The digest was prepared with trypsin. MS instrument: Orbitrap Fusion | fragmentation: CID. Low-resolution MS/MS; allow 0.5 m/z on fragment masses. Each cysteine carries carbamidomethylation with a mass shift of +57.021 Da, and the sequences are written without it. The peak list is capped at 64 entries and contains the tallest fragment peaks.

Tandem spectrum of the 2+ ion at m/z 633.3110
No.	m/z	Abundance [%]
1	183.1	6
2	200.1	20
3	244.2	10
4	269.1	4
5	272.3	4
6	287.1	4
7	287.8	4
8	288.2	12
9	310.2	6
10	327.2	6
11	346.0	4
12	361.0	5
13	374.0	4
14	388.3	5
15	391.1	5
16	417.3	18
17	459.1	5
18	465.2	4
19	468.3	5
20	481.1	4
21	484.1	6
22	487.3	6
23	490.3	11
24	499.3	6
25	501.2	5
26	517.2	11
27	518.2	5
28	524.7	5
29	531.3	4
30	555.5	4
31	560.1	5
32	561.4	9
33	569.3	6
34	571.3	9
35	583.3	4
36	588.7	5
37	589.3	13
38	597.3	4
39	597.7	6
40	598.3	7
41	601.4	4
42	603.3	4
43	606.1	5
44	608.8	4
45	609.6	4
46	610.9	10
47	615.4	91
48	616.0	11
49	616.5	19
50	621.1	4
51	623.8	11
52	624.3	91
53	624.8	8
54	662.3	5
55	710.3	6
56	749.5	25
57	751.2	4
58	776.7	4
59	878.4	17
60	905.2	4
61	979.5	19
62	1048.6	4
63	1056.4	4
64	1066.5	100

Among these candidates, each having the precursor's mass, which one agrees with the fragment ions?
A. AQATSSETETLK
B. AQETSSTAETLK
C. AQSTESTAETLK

(C)
The counts of b and y ions that match are 8 for A, 11 for B and 15 for C.

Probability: 0.99
Ions assigned: 183.1 is b(2)-NH3, 200.1 is b(2), 269.1 is b(3)-H2O, 287.1 is b(3), 490.3 is y(4), 499.3 is b(5)-H2O, 517.2 is b(5), 518.2 is b(5) M+1, 561.4 is y(5), 624.3 is p-H2O++, 662.3 is y(6), 749.5 is y(7), 878.4 is y(8), 979.5 is y(9), 1048.6 is y(10)-H2O, 1066.5 is y(10)